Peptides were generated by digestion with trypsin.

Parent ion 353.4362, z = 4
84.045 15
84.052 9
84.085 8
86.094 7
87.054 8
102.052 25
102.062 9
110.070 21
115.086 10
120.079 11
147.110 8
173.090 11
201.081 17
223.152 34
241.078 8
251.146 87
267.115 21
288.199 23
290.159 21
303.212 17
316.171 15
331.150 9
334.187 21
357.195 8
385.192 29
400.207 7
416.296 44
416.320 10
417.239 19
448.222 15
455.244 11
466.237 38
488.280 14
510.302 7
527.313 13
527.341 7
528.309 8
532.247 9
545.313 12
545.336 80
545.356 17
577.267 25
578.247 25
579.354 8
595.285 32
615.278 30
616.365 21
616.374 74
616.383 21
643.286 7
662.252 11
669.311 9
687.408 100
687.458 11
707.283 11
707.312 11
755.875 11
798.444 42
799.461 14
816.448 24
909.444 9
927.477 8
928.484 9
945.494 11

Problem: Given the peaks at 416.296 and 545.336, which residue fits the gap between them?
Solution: Measured gap 129.040 versus residue mass 129.043: a match to glutamate (E).

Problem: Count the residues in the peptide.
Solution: 12 amino acid residues.

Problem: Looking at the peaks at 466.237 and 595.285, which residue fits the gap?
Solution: Here the gap is 129.048, a match for glutamate (E) with its residue mass of 129.043.

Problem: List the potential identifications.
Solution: HLTNEEAAEIRK
Confidence in the match: almost certain

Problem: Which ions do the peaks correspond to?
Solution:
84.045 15 ?
84.052 9 ?
84.085 8 ?
86.094 7 imm L/I
87.054 8 imm N
102.052 25 ?
102.062 9 ?
110.070 21 imm H
115.086 10 ?
120.079 11 ?
147.110 8 y1
173.090 11 ?
201.081 17 ?
223.152 34 a2
241.078 8 ?
251.146 87 b2
267.115 21 ?
288.199 23 ?
290.159 21 ?
303.212 17 y2
316.171 15 ?
331.150 9 ?
334.187 21 b3-H2O
357.195 8 ?
385.192 29 ?
400.207 7 ?
416.296 44 y3
416.320 10 ?
417.239 19 ?
448.222 15 b4-H2O
455.244 11 ?
466.237 38 b4
488.280 14 ?
510.302 7 ?
527.313 13 ?
527.341 7 ?
528.309 8 y4-NH3
532.247 9 ?
545.313 12 ?
545.336 80 y4
545.356 17 ?
577.267 25 b5-H2O
578.247 25 b5-NH3
579.354 8 ?
595.285 32 b5
615.278 30 ?
616.365 21 ?
616.374 74 y5
616.383 21 ?
643.286 7 ?
662.252 11 ?
669.311 9 ?
687.408 100 y6
687.458 11 ?
707.283 11 b6-NH3
707.312 11 ?
755.875 11 ?
798.444 42 y7-H2O
799.461 14 ?
816.448 24 y7
909.444 9 ?
927.477 8 y8-H2O
928.484 9 ?
945.494 11 y8

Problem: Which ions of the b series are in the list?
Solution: b2, b4 and b5.